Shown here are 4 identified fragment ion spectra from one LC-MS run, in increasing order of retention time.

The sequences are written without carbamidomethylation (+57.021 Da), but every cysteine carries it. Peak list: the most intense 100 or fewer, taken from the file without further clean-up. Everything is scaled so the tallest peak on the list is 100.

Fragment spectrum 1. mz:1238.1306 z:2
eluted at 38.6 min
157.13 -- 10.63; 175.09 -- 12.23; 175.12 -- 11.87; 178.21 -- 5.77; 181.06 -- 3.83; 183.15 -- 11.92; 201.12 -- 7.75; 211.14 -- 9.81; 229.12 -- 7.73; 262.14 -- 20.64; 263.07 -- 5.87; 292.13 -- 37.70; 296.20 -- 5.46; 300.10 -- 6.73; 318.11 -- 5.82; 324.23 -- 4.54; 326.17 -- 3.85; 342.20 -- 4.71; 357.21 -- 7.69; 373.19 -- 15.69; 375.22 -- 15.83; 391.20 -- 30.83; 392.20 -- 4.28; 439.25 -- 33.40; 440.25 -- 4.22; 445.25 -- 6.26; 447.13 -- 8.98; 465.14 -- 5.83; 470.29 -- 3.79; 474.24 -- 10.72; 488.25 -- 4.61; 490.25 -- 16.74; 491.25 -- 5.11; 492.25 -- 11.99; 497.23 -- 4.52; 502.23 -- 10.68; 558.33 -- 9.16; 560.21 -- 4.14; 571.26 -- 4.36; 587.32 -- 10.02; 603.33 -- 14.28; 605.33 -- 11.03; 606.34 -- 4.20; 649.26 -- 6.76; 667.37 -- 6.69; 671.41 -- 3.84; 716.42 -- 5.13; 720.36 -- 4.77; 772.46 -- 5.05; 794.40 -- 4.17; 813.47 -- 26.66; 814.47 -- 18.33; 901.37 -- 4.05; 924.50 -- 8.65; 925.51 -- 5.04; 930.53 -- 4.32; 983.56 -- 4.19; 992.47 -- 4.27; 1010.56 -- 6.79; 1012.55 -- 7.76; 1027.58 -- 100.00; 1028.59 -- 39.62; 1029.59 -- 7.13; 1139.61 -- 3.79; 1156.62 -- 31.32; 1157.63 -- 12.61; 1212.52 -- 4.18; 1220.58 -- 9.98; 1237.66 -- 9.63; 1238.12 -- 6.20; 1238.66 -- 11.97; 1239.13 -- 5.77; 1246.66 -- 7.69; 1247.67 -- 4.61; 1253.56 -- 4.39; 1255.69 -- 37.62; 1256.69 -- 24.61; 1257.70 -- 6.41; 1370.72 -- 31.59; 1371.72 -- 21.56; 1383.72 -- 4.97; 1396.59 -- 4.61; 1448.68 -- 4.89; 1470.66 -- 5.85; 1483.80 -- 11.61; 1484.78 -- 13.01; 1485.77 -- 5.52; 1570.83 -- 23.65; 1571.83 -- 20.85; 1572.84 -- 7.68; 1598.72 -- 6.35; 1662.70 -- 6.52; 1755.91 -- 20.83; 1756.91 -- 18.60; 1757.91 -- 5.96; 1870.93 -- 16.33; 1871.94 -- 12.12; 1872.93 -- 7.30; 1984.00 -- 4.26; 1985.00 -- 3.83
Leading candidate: M[Dioxidation]KVTIDGQSIDVEPGTTILQAAR (confidence 0.85); or something else (confidence 0.15)
Calculated mass: 2474.2687 Da; Error: -8.9 ppm; Backbone bonds with an ion: 17 of 22; From protein: NADH dehydrogenase subunit G (nuoG, A5FKK1)
Ions assigned: 175.12 -> y1; 445.25 -> y4; 558.33 -> y5; 671.41 -> y6; 772.46 -> y7; 930.53 -> y9; 1027.58 -> y10; 1156.62 -> y11; 1255.69 -> y12; 1370.72 -> y13; 1483.80 -> y14; 1570.83 -> y15; 1755.91 -> y17; 1870.93 -> y18; 292.13 -> b2; 391.20 -> b3; 492.25 -> b4; 605.33 -> b5; 720.36 -> b6; 992.47 -> b9; 1220.58 -> b11; 1448.68 -> b13; 1010.56 -> y10-NH3; 1139.61 -> y11-NH3; 373.19 -> b3-H2O; 474.24 -> b4-H2O; 587.32 -> b5-H2O; 1238.12 -> parent 2+; 201.12 -> int(VT); 229.12 -> int(ID); 326.17 -> int(VEP); 392.20 -> b3 isotope; 606.34 -> b5 isotope; 1028.59 -> y10 isotope; 1029.59 -> y10 2nd isotope; 1157.63 -> y11 isotope; 1256.69 -> y12 isotope; 1257.70 -> y12 2nd isotope; 1371.72 -> y13 isotope; 1571.83 -> y15 isotope; 1572.84 -> y15 2nd isotope; 1756.91 -> y17 isotope; 1757.91 -> y17 2nd isotope; 1871.94 -> y18 isotope; 1872.93 -> y18 2nd isotope

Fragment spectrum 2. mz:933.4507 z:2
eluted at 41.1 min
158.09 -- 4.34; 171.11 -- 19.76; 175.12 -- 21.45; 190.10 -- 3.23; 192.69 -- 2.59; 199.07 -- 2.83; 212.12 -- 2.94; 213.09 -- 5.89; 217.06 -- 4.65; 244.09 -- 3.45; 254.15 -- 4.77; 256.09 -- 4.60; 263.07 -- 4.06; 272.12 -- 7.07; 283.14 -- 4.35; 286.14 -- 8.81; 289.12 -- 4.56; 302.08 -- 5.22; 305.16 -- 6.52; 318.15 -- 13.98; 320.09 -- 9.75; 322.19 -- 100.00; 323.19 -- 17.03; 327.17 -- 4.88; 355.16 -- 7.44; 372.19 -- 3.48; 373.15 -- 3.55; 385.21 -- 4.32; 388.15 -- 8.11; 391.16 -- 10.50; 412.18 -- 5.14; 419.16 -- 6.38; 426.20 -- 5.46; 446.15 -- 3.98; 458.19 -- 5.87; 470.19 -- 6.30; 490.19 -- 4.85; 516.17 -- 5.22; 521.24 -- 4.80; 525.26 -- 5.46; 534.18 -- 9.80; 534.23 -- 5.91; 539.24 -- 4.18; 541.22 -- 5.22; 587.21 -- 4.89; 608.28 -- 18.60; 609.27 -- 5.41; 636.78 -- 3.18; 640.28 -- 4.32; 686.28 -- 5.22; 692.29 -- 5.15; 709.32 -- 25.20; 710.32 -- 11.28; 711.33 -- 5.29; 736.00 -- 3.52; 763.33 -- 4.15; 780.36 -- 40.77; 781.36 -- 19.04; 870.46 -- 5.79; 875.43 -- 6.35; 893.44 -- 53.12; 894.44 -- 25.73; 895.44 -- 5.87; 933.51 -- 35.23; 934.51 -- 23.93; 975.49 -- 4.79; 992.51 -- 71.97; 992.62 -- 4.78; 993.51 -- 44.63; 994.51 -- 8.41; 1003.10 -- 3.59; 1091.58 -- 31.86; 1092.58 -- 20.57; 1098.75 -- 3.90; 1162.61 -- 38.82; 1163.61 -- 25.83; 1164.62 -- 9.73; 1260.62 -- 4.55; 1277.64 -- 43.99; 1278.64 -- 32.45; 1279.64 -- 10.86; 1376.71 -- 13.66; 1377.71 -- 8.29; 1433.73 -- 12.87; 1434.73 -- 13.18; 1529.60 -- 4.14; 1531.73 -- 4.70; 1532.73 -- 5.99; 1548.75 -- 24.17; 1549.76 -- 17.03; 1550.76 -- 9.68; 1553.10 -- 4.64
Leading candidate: GIM[Oxidation]N[Deamidated]GVDAVVLATGNDFR (confidence 0.90)
Calculated mass: 1864.8989 Da; Error: -6.5 ppm; Backbone bonds with an ion: 14 of 17; From protein: 3-hydroxy-3-methylglutaryl coenzyme A reductase (Fjoh_1418, A5FK21)
Ions assigned: 175.12 -> y1; 322.19 -> y2; 608.28 -> y5; 709.32 -> y6; 780.36 -> y7; 893.44 -> y8; 992.51 -> y9; 1091.58 -> y10; 1162.61 -> y11; 1277.64 -> y12; 1376.71 -> y13; 1433.73 -> y14; 1548.75 -> y15; 171.11 -> b2; 318.15 -> b3; 490.19 -> b5; 158.09 -> y1-NH3; 305.16 -> y2-NH3; 534.23 -> y4-NH3; 692.29 -> y6-NH3; 763.33 -> y7-NH3; 875.43 -> y8-H2O; 975.49 -> y9-NH3; 1260.62 -> y12-NH3; 1531.73 -> y15-NH3; 254.15 -> b3-CH4SO; 426.20 -> b5-CH4SO; 525.26 -> b6-CH4SO; 686.28 -> b7-H2O; 711.33 -> b8-CH4SO; 263.07 -> int(M[Oxidation]N[Deamidated]); 272.12 -> int(N[Deamidated]GV); 286.14 -> int(VDA); 320.09 -> int(M[Oxidation]N[Deamidated]G); 385.21 -> int(VDAV); 388.15 -> int(TGND); 419.16 -> int(M[Oxidation]N[Deamidated]GV); 323.19 -> y2 isotope; 609.27 -> y5 isotope; 710.32 -> y6 isotope; 781.36 -> y7 isotope; 894.44 -> y8 isotope; 993.51 -> y9 isotope; 994.51 -> y9 2nd isotope; 1092.58 -> y10 isotope; 1163.61 -> y11 isotope; 1164.62 -> y11 2nd isotope; 1278.64 -> y12 isotope; 1279.64 -> y12 2nd isotope; 1377.71 -> y13 isotope; 1434.73 -> y14 isotope; 1532.73 -> y15-NH3 isotope; 1549.76 -> y15 isotope; 1550.76 -> y15 2nd isotope

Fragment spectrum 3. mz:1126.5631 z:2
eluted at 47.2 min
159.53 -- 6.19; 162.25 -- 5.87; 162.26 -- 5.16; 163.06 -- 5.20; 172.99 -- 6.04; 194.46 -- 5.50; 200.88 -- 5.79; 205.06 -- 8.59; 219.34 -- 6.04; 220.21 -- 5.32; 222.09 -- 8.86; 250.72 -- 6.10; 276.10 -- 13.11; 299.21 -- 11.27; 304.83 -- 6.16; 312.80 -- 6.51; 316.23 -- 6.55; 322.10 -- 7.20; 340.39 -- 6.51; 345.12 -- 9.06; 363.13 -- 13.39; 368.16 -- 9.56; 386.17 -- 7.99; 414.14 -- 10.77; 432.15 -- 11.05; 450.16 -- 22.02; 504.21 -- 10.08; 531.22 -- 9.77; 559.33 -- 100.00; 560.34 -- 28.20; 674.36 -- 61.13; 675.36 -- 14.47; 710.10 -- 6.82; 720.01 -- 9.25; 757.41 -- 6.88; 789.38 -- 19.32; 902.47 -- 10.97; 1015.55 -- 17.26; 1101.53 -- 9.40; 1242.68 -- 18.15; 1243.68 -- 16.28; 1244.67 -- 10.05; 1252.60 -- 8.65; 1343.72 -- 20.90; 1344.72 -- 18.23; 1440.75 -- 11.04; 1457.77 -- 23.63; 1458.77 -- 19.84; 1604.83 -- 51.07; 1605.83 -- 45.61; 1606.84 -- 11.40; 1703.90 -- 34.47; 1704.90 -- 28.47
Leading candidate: SSM[Oxidation]GAVVFNTGGLLIDDGWIR[Dimethyl] (confidence 0.90)
Calculated mass: 2251.1307 Da; Error: -8.5 ppm; Backbone bonds with an ion: 13 of 20; From protein: DUF2625 domain-containing protein (Fjoh_4707, A5FAS0)
Ions assigned: 316.23 -> y2; 559.33 -> y4; 674.36 -> y5; 789.38 -> y6; 902.47 -> y7; 1015.55 -> y8; 1242.68 -> y11; 1343.72 -> y12; 1457.77 -> y13; 1604.83 -> y14; 1703.90 -> y15; 322.10 -> b3; 450.16 -> b5; 299.21 -> y2-NH3; 1440.75 -> y13-NH3; 386.17 -> b5-CH4SO; 432.15 -> b5-H2O; 531.22 -> b6-H2O; 205.06 -> int(M[Oxidation]G); 276.10 -> int(M[Oxidation]GA); 363.13 -> int(SM[Oxidation]GA); 560.34 -> y4 isotope; 675.36 -> y5 isotope; 1243.68 -> y11 isotope; 1244.67 -> y11 2nd isotope; 1344.72 -> y12 isotope; 1458.77 -> y13 isotope; 1605.83 -> y14 isotope; 1606.84 -> y14 2nd isotope; 1704.90 -> y15 isotope

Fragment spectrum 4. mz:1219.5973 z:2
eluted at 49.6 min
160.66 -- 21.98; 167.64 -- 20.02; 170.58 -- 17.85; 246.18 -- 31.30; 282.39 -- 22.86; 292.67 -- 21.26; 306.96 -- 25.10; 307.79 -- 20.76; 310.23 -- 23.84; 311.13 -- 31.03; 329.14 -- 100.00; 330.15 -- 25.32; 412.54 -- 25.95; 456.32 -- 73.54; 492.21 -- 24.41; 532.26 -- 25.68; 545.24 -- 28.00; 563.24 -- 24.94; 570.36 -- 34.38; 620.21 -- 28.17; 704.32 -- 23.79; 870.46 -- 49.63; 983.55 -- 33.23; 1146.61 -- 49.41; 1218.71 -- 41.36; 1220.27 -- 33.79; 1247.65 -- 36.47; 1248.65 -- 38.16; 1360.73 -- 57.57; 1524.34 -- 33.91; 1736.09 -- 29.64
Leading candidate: [Acetyl]-TGQYATGEEVLTYLANDNPIVK (confidence 0.85); or something else (confidence 0.15)
Calculated mass: 2437.2013 Da; Error: -8.7 ppm; Backbone bonds with an ion: 11 of 21; From protein: DNA polymerase I (polA, A5FJH6)
Ions assigned: 246.18 -> y2; 456.32 -> y4; 570.36 -> y5; 870.46 -> y8; 983.55 -> y9; 1146.61 -> y10; 1247.65 -> y11; 1360.73 -> y12; 329.14 -> b3; 492.21 -> b4; 563.24 -> b5; 311.13 -> b3-H2O; 545.24 -> b5-H2O; 330.15 -> b3 isotope; 1248.65 -> y11 isotope

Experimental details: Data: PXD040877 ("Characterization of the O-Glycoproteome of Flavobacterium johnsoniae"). Species sampled: Flavobacterium johnsoniae UW101. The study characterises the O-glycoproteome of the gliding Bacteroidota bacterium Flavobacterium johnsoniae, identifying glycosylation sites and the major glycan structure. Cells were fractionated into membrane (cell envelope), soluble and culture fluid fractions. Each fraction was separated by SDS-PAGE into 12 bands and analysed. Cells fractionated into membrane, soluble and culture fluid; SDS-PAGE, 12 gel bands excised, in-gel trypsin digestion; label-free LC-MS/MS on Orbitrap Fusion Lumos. Sample conditions: strain: UW101; material: soluble fraction; extract: SDS-PAGE gel bands, trypsin digest. Peptides were generated by digestion with trypsin. Instrument: Orbitrap Fusion Lumos.